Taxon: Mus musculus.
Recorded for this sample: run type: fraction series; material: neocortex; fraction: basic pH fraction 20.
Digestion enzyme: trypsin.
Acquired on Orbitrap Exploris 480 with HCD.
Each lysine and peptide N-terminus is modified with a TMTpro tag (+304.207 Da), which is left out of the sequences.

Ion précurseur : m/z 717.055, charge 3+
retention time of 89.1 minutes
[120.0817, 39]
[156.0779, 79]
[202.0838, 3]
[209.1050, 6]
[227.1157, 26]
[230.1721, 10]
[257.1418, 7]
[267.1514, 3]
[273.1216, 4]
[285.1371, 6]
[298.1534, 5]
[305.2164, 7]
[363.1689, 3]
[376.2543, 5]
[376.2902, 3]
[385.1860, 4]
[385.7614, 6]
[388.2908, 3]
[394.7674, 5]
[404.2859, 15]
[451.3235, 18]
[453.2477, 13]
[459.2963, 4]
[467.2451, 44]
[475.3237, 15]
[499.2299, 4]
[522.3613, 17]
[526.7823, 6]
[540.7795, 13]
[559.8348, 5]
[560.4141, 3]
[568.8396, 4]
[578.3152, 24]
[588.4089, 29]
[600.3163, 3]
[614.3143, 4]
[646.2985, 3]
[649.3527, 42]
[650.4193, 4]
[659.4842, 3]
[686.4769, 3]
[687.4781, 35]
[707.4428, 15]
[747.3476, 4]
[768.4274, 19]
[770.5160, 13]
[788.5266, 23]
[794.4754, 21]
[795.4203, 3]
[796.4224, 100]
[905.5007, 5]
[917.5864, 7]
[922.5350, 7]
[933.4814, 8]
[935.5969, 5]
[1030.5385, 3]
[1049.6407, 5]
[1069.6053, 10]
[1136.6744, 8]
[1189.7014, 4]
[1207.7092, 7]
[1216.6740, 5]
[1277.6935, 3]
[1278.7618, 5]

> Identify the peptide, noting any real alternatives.
  ASDAFHFFQSGQAK: near certain, 99%

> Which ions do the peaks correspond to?
imm. F = 120.0817 | int(FH-CO) = 257.1418 | int(QSG) = 273.1216 | int(FH) = 285.1371 | tag ion = 305.2164 | int(FQS) = 363.1689 | b_1 = 376.2543 | y_1 = 451.3235 | b_6++ = 467.2451 | y_2 = 522.3613 | b_7++ = 540.7795 | b_3 = 578.3152 | b_8++ = 614.3143 | b_4 = 649.3527 | y_3 = 650.4193 | y_4 = 707.4428 | a_5 = 768.4274 | y_5 = 794.4754 | b_5 = 796.4224 | y_6-NH3 = 905.5007 | y_6 = 922.5350 | b_6 = 933.4814 | y_7 = 1069.6053 | y_8 = 1216.6740